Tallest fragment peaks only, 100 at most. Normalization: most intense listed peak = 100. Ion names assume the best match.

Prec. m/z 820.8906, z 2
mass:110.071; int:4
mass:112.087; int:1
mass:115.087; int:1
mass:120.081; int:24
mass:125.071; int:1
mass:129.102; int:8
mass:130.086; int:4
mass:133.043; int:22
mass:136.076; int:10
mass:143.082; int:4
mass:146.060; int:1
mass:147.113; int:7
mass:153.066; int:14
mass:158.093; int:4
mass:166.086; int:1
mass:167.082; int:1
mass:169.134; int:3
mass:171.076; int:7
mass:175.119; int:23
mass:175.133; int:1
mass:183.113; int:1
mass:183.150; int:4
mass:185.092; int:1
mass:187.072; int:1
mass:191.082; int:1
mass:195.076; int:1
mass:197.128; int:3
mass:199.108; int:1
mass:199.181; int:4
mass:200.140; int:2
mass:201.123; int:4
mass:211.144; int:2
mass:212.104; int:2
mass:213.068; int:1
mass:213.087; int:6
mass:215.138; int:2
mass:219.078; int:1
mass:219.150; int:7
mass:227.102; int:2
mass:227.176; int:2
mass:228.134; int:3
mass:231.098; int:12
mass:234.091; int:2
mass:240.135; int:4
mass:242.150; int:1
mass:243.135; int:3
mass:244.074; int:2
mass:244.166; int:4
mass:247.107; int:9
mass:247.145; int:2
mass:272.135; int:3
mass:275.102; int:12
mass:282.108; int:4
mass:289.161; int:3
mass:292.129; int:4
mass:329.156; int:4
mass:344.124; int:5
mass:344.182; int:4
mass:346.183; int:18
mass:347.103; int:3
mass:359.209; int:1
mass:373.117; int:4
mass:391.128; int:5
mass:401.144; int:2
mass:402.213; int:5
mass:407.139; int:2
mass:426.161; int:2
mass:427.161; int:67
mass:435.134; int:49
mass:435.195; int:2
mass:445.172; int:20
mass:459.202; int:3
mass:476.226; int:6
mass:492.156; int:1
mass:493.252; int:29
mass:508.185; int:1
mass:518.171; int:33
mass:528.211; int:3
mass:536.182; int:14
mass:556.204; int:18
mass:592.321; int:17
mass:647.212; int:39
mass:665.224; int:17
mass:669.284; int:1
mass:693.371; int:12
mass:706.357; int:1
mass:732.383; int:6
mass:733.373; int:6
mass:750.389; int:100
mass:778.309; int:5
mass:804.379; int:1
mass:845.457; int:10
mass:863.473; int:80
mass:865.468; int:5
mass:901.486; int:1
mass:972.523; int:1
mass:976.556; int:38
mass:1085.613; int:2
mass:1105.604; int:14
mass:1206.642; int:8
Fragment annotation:
  175.119 y1 +R
  289.161 y2 +N
  346.183 y3 +G
  493.252 y4 +F
  592.321 y5 +V
  693.371 y6 +T
  750.389 y7 +G
  863.473 y8 +L
  976.556 y9 +I
  1105.604 y10 +E
  1206.642 y11 +T
  275.102 b2 +[-17.0265]-QY
  435.134 b3 +C[+57.0215]
  536.182 b4 +T
  665.224 b5 +E
  778.309 b6 +I
  158.093 y1-NH3
  272.135 y2-NH3
  329.156 y3-NH3
  476.226 y4-NH3
  732.383 y7-H2O
  845.457 y8-H2O
  518.171 b4-H2O
  647.212 b5-H2O
  247.107 a2
  407.139 a3
  508.185 a4
  183.113 internal-TV-H2O
  199.181 internal-IL-CO
  201.123 internal-TV
  213.087 internal-TE-H2O
  215.138 internal-EI-CO
  219.150 internal-VF-CO
  227.176 internal-IL
  231.098 internal-TE
  243.135 internal-EI
  247.145 internal-VF
  344.182 internal-TEI
  373.117 internal-C[+57.0215]TE-H2O
  391.128 internal-C[+57.0215]TE
  112.087 Imm-R-NH3
  120.081 Imm-F
  133.043 Imm-C(cam)
  136.076 Imm-Y
Proposed sequence: [-17.0265]-QYC[+57.0215]TEILGTVFGNR
How sure: very strong, 99%
Mods: cyclisation to pyroglutamate on the N-terminus and carbamidomethylation on C3
Elemental formula: C72H109N19O23S
Error: +0.1 ppm
Bonds covered: 12 of 13
Neutral mass: 1639.767 Da
Order not fixed by the main ion series: Q1-Y2

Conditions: Species in the dataset: Spodoptera frugiperda and Trichoplusia ni. Recorded for this sample: strain: Sf21; material: cells; extract: tryptic peptides, high pH reversed-phase prefractionated; method: MaxQuant Andromeda peak list, HCD FTMS. Digestion: trypsin. The software merged each recognised isotope cluster into one peak at charge 1.